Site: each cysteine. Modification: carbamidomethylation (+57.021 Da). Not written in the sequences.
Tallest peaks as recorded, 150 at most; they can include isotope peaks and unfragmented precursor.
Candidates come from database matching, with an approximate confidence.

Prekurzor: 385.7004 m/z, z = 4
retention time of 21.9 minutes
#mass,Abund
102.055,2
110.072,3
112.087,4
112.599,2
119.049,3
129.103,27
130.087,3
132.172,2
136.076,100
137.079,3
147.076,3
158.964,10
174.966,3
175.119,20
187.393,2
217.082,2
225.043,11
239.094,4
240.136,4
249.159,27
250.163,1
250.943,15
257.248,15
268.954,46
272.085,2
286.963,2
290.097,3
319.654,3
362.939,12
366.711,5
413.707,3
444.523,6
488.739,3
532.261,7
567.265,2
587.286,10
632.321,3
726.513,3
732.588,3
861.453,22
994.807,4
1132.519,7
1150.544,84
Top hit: LYISSDEKSEGRR
Posterior probability: 0.99
Molecular formula: C64H106N20O24 | Monoisotopic mass: 1538.7689 Da | Share of listed intensity explained: 62% | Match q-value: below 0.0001 | Order taken from the database: L1-Y2, K8-E10, G11-R12
Ions assigned: 102.055 -> imm E, 112.087 -> imm R-NH3, 130.087 -> y3+++, 136.076 -> imm Y, 137.079 -> imm Y M+1, 175.119 -> y1+, 217.082 -> internal SE, 249.159 -> a2+, 250.163 -> a2+ M+1, 272.085 -> internal SSD-H2O, 290.097 -> internal SSD, 366.711 -> y6++, 488.739 -> y8++, 532.261 -> y9++, 567.265 -> y10-NH3++, 587.286 -> y5-NH3+, 632.321 -> y11++, 861.453 -> y7+, 1132.519 -> y10-H2O+, 1150.544 -> y10+

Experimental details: The sample: material: cell pellet. enzyme=trypsin. Mass spectrometer: Q Exactive.